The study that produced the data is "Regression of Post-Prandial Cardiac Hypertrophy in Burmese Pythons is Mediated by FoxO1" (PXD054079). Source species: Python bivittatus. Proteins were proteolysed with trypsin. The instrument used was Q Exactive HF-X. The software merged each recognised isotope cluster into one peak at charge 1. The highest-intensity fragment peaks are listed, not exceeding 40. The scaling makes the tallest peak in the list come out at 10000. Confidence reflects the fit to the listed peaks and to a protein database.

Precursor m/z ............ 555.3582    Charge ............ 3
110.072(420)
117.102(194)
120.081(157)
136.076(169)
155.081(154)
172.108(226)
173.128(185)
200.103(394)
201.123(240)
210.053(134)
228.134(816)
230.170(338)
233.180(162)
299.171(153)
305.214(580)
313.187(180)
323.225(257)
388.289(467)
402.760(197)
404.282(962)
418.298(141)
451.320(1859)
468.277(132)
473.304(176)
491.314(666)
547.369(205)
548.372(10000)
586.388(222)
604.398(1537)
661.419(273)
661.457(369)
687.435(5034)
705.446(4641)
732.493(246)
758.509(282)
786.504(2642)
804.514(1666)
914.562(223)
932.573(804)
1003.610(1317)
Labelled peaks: [(451.320, "y1"), (548.372, "y2"), (661.457, "y3"), (732.493, "y4"), (404.282, "b1"), (491.314, "b2"), (604.398, "b3"), (705.446, "b4"), (804.514, "b5"), (932.573, "b6"), (1003.610, "b7"), (473.304, "b2-H2O"), (586.388, "b3-H2O"), (687.435, "b4-H2O"), (786.504, "b5-H2O"), (914.562, "b6-H2O"), (172.108, "int. QA-CO"), (173.128, "int. SL-CO"), (200.103, "int. QA"), (201.123, "int. SL"), (228.134, "int. VQ"), (299.171, "int. VQA"), (313.187, "int. QAL"), (305.214, "cleaved tag")]
Candidate peptides:
1) (tmtpro)-VSLTVQALPK(tmtpro), 99%
Modifications: a TMTpro tag on the N-terminus and a TMTpro tag on K10 | Molecular formula: C64[13C]14H136N14[15N]4O20 | Matched intensity: 91% | Bonds covered: 9 of 9 | Protein match: Basement membrane-specific heparan sulfate proteoglycan core protein (HSPG2, A0A9F5JAX4) | Residues: 3578-3587 | Organism: Python bivittatus | Observed mass: 1663.053 Da | Residues the ladder does not order: none